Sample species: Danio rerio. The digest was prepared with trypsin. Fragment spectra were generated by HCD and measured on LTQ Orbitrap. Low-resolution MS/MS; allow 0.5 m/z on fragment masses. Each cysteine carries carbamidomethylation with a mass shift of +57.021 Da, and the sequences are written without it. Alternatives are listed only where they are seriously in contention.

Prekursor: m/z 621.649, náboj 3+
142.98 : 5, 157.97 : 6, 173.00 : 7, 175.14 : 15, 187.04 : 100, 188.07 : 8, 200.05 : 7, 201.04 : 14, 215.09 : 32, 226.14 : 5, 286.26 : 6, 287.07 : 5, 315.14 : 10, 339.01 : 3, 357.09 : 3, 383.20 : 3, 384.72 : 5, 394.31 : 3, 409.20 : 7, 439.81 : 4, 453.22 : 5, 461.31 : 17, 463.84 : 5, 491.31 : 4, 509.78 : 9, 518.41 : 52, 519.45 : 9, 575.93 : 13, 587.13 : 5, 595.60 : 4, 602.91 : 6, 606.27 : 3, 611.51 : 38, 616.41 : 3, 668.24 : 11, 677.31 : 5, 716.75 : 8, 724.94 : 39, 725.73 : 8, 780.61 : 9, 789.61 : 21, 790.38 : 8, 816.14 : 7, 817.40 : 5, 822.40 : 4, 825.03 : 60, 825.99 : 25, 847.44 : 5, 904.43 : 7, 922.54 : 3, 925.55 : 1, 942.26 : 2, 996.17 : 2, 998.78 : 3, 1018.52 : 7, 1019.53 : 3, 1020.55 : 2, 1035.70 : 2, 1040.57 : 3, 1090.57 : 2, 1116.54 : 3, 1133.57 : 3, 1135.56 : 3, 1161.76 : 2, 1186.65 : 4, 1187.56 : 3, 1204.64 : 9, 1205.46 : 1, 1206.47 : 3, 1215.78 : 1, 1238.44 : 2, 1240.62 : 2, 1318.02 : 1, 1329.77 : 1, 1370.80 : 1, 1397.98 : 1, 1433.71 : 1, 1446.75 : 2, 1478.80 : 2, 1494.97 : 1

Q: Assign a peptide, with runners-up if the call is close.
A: {"TLAENIADNGGIRESFR": 0.99}

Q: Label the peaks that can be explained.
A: a2 at 187.04, y15++ at 825.03, y9++ at 518.41, y13++ at 724.94, y11++ at 611.51, b2 at 215.09, y14++ at 789.61, y8++ at 461.31, y1 at 175.14, y10++ at 575.93, y12++ at 668.24, y11-NH3 at 1204.64, y14-H2O++ at 780.61, y3 at 409.20, y9-NH3 at 1018.52, y8-NH3 at 904.43, b3 at 286.26, y7-NH3 at 847.44, y5-NH3 at 677.31, b10-H2O++ at 491.31, y9-NH3 isotope at 1019.53, y11-NH3 isotope at 1205.46

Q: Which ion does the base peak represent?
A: It is a2 at m/z 187.04: the first 2 residues (TL), charge 1+, minus CO.